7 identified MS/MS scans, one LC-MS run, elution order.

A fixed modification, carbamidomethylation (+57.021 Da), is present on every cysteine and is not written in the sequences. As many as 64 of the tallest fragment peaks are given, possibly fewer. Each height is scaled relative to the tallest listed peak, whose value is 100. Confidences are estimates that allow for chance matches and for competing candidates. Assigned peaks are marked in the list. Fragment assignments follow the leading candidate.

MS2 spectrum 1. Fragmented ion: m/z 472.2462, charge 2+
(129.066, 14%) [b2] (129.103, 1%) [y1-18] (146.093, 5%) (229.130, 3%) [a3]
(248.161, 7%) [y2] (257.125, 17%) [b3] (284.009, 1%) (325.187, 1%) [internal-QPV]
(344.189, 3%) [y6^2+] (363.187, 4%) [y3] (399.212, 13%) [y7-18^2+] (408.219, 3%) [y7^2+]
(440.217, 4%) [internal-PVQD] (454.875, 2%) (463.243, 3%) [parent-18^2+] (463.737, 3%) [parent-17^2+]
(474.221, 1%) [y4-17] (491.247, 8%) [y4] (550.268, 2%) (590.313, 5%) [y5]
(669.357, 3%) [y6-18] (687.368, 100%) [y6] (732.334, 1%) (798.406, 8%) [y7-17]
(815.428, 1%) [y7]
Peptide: GAQPVQDTK
Confidence in the match: almost certain, 99%
PTMs: none
Molecular formula: C39H66N12O15
Calculated monoisotopic mass: 942.4771 Da
Precursor error: +0.8 ppm
Share of listed intensity explained: 95%
Observed mass: 942.478 Da

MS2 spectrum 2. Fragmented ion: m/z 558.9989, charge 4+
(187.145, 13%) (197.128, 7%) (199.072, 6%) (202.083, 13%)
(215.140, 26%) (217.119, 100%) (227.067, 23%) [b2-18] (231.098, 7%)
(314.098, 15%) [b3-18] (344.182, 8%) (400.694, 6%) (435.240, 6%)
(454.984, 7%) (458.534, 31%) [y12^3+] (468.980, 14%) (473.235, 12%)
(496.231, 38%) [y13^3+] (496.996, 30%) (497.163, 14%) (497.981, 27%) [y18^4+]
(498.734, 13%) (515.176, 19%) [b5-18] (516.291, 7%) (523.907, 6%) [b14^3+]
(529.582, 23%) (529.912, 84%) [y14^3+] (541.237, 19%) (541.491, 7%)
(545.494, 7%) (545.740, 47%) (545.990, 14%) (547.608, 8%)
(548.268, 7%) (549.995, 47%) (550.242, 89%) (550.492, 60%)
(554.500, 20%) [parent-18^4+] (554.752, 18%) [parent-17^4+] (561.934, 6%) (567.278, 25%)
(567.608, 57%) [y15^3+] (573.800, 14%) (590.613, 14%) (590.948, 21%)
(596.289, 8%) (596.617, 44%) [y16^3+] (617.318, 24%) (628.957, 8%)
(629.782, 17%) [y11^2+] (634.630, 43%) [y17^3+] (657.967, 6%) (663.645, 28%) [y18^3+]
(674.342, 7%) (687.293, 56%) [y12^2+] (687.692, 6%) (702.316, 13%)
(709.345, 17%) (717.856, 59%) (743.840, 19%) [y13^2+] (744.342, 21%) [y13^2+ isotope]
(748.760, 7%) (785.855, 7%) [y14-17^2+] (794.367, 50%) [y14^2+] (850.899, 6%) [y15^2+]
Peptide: EDSNSLTLN(deam)HEAEKEDSADK
Confidence in the match: highly likely, 90%
PTMs: deamidation on N9
Molecular formula: C89H141N25O42
Calculated monoisotopic mass: 2231.9666 Da
Precursor error: -0.0 ppm
Share of listed intensity explained: 42%
Observed mass: 2231.966 Da

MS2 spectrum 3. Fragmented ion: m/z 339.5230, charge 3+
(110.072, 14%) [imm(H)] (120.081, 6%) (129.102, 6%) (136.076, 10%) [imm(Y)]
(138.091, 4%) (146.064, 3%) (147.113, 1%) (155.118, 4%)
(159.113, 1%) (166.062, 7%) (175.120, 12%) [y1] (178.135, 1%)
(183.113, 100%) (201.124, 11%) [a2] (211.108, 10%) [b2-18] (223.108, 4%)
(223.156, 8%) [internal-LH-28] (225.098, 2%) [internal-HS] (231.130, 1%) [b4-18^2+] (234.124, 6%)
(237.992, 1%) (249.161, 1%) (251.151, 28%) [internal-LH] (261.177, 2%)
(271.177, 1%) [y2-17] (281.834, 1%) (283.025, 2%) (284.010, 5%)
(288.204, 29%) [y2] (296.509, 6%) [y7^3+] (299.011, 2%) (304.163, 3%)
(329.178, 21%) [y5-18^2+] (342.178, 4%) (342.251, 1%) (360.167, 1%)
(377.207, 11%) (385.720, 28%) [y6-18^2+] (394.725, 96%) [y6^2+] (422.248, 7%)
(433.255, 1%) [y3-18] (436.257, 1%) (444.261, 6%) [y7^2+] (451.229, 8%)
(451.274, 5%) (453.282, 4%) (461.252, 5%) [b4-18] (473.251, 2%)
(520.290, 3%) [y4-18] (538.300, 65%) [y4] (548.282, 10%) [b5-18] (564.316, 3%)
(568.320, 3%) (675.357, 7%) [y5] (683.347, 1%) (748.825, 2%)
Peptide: EVLHSYLR
Confidence in the match: almost certain, 99%
PTMs: none
Molecular formula: C46H73N13O13
Calculated monoisotopic mass: 1015.5451 Da
Precursor error: +2.1 ppm
Share of listed intensity explained: 64%
Observed mass: 1015.547 Da

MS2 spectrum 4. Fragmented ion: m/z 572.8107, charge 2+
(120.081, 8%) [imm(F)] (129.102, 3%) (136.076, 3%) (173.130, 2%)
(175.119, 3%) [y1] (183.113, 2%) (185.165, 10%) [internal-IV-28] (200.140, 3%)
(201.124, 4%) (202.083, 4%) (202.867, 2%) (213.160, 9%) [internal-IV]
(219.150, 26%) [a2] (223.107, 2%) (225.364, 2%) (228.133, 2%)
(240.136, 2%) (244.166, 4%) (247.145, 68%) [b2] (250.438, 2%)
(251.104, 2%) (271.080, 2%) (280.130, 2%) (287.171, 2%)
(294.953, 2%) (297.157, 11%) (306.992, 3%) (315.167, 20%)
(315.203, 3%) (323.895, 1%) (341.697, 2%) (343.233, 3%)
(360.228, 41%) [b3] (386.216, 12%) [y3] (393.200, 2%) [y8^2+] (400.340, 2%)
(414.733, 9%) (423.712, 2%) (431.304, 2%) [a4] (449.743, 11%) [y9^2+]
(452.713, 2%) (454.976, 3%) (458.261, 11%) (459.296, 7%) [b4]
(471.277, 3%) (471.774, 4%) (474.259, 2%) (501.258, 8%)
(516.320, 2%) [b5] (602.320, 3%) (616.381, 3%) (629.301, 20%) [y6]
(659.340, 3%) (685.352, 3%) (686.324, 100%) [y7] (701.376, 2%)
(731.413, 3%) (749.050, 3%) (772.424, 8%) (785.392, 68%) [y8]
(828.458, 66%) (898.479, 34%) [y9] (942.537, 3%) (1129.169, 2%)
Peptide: VFIVGGAN(deam)PNR
Confidence in the match: almost certain, 98%
PTMs: deamidation on N8
Molecular formula: C51H81N15O15
Calculated monoisotopic mass: 1143.6037 Da
Precursor error: +2.8 ppm
Share of listed intensity explained: 65%
Observed mass: 1143.607 Da

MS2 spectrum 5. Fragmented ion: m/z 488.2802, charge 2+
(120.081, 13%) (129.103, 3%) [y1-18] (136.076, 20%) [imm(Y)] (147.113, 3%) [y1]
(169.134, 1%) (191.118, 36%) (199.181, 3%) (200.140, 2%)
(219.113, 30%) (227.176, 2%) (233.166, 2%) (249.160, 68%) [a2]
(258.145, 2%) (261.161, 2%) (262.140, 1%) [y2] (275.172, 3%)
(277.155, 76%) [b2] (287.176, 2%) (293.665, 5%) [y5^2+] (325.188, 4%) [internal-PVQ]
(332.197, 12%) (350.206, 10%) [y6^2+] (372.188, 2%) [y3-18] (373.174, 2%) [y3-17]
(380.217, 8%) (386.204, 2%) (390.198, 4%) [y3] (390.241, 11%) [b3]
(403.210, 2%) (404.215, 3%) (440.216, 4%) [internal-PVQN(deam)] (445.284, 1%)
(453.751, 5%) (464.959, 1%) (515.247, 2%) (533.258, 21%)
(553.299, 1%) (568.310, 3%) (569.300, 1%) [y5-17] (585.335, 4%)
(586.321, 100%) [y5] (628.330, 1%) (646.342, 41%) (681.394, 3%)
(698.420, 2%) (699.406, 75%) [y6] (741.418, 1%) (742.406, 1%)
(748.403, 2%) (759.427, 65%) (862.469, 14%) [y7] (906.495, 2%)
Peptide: LYLPVQN(deam)K
Confidence in the match: highly likely, 90%
Not ruled out: LYLPVQ(deam)NK - less likely, 10%
PTMs: deamidation on N7
Molecular formula: C46H74N10O13
Calculated monoisotopic mass: 974.5437 Da
Precursor error: +2.2 ppm
Share of listed intensity explained: 59%
Observed mass: 974.546 Da

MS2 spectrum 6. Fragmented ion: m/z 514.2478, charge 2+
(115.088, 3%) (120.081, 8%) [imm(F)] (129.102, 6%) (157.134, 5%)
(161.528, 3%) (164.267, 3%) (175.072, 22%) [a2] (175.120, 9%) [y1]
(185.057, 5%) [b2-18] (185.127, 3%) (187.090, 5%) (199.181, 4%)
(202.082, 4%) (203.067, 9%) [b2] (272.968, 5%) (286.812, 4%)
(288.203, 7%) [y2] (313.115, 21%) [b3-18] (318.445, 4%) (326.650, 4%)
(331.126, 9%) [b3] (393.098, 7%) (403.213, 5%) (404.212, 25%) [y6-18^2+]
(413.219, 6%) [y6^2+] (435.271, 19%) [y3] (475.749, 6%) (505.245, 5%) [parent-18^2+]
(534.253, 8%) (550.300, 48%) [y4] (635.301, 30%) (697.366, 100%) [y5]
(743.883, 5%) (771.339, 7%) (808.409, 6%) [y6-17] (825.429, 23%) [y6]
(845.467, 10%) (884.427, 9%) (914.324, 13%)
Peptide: N(deam)SQFDFLR
Confidence in the match: almost certain, 99%
PTMs: deamidation on N1
Molecular formula: C46H66N12O15
Calculated monoisotopic mass: 1026.4771 Da
Precursor error: +3.9 ppm
Share of listed intensity explained: 68%
Observed mass: 1026.481 Da

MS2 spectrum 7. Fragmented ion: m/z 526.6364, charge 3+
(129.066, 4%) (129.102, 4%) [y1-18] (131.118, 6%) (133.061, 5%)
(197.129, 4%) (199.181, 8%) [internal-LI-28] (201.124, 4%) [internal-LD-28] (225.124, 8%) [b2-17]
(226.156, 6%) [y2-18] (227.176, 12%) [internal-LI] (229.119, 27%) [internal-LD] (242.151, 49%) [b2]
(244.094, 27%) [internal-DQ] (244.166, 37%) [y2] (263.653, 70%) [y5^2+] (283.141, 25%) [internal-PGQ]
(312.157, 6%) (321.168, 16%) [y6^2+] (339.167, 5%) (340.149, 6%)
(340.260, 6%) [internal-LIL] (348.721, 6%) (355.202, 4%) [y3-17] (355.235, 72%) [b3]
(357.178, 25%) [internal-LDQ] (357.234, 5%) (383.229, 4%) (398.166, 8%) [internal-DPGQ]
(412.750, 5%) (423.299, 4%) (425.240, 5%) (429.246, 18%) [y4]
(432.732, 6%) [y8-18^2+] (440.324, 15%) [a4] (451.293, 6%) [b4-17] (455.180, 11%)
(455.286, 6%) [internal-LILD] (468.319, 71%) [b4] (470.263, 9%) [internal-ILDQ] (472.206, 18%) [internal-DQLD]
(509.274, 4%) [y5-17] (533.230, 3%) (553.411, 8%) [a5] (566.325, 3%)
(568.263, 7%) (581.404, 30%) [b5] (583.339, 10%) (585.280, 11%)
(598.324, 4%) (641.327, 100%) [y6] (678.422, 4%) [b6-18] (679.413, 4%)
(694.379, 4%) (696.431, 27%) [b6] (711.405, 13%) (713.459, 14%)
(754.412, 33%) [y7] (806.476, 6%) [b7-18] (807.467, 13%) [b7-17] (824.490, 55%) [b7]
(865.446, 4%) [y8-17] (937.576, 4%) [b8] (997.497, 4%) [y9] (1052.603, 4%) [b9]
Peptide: LQLILDQLDPGQPK
Confidence in the match: almost certain, 99%
PTMs: none
Molecular formula: C71H120N18O22
Calculated monoisotopic mass: 1576.8825 Da
Precursor error: +3.1 ppm
Share of listed intensity explained: 85%
Observed mass: 1576.887 Da

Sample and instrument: The sample analysed here came from Homo sapiens. Proteins were proteolysed with trypsin. Acquired with HCD fragmentation.